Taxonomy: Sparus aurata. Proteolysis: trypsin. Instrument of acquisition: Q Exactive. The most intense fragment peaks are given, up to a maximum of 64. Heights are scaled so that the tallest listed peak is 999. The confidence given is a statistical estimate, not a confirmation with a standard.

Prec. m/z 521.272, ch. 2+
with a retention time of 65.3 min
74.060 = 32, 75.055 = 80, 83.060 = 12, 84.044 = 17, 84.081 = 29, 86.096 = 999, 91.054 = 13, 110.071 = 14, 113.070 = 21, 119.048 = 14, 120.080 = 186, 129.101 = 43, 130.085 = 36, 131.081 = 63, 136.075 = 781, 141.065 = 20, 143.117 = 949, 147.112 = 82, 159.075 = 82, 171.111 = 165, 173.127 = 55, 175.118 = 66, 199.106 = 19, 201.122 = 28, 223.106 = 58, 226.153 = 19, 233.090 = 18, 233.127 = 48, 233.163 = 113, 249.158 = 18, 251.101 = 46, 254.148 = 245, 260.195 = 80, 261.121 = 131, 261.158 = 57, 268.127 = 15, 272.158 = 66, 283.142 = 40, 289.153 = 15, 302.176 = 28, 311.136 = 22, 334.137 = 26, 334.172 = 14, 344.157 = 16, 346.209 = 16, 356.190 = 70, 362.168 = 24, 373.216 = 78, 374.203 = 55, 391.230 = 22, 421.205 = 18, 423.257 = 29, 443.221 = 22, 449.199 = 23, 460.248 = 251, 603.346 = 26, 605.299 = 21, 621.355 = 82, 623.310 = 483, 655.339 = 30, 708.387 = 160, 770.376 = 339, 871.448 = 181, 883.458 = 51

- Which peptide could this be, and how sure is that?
  ASLFYSPTR
Match probability: 99%

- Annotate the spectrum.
  175.118 is y1 +R, 373.216 is y3 +PT, 460.248 is y4 +S, 623.310 is y5 +Y, 770.376 is y6 +F, 883.458 is y7 +L, 159.075 is b2 +AS, 272.158 is b3 +L, 356.190 is y3-NH3, 443.221 is y4-NH3, 605.299 is y5-H2O, 141.065 is b2-H2O, 254.148 is b3-H2O, 131.081 is a2, 171.111 is PT-CO internal, 173.127 is SL-CO internal, 199.106 is PT internal, 201.122 is SL internal, 223.106 is YS-CO internal, 233.090 is YS-H2O internal, 233.163 is LF-CO internal, 251.101 is YS internal, 261.158 is LF internal, 283.142 is FY-CO internal, 311.136 is FY internal, 449.199 is YSPT internal, 74.060 is immonium T, 86.096 is immonium L/I, 120.080 is immonium F, 136.075 is immonium Y